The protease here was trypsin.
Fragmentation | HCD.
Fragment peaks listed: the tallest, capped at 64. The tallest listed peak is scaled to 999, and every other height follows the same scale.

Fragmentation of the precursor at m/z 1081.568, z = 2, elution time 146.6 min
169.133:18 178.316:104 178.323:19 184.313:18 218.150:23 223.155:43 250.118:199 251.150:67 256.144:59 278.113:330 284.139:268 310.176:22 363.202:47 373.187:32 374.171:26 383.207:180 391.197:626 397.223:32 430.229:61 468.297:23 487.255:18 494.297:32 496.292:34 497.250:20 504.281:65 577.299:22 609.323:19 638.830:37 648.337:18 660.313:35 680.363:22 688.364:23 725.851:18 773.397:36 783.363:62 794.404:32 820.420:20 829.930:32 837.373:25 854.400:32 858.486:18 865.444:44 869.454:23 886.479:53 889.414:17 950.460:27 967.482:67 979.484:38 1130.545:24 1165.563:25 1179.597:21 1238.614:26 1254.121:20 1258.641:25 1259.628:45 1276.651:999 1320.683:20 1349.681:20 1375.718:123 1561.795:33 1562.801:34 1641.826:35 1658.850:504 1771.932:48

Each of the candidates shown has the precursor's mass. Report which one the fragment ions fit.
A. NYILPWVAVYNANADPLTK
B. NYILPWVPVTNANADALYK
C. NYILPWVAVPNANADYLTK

B: NYILPWVPVTNANADALYK.

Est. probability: 0.99
What each peak is: 310.176: y2, 494.297: y4, 609.323: y5, 680.363: y6, 794.404: y7, 865.444: y8, 979.484: y9, 1179.597: y11, 1276.651: y12, 638.830: y12^2+, 1375.718: y13, 688.364: y13^2+, 1561.795: y14, 1658.850: y15, 829.930: y15^2+, 1771.932: y16, 278.113: b2, 391.197: b3, 504.281: b4, 886.479: b7, 1258.641: y12-18, 1259.628: y12-17, 1641.826: y15-17, 373.187: b3-18, 374.171: b3-17, 487.255: b4-17, 869.454: b7-17, 250.118: a2, 363.202: a3, 858.486: a7, 256.144: PW-28 internal, 284.139: PW internal, 383.207: PWV internal, 397.223: LPW internal, 496.292: LPWV internal, 1562.801: y14 13C